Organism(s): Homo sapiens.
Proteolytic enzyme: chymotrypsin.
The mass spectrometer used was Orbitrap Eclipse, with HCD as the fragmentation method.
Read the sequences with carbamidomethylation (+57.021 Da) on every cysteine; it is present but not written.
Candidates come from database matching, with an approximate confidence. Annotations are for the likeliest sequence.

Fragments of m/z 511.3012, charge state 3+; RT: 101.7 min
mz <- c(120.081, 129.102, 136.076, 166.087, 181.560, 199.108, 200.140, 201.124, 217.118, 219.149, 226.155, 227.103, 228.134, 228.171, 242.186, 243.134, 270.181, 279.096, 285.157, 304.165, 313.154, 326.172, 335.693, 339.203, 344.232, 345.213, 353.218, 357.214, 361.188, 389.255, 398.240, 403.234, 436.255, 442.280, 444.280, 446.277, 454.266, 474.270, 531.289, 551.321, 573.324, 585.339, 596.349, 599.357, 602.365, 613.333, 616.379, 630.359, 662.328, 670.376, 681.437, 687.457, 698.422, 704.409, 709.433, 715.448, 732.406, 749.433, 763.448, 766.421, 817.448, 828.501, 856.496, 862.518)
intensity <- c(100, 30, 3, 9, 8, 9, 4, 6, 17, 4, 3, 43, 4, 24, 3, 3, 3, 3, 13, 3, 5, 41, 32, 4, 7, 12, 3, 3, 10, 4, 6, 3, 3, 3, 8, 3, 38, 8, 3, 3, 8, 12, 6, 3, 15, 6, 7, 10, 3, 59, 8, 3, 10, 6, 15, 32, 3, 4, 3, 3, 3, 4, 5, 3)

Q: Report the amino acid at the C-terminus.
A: T, that is, threonine.

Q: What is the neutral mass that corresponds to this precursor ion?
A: 1530.882 Da, which is the difference m/z − 1.00728 multiplied by 3.

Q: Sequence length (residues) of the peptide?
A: Residue count: 13.

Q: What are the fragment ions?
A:
| m/z | ion |
|---|---|
| 217.118 | y2 +PT |
| 345.213 | y3 +K |
| 444.280 | y4 +V |
| 573.324 | y5 +E |
| 670.376 | y6 +P |
| 335.693 | y6(2+) |
| 817.448 | y7 +F |
| 242.186 | b2 +IK |
| 389.255 | b3 +F |
| 602.365 | b5 +VN |
| 715.448 | b6 +L |
| 862.518 | b7 +F |
| 199.108 | y2-H2O |
| 585.339 | b5-NH3 |
| 698.422 | b6-NH3 |
| 687.457 | a6 |
| 200.140 | internal NL-CO |
| 226.155 | internal KP |
| 227.103 | internal PE |
| 228.134 | internal NL |
| 228.171 | internal VK |
| 326.172 | internal PEV |
| 339.203 | internal EVK-H2O |
| 357.214 | internal EVK |
| 361.188 | internal FVN |
| 454.266 | internal PEVK |
| 474.270 | internal FVNL |
| 551.321 | internal PEVKP |
| 120.081 | imm. F |

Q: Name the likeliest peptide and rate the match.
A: IKFVNLFPEVKPT
Confidence: 99%

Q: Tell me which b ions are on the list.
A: b2, b3, b5, b6 and b7.

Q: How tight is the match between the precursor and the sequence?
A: From the calculated m/z, 511.3009, an error of +0.5 ppm follows.

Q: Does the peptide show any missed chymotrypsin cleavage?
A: Cleavage was missed after F3 and L6, for a total of 2.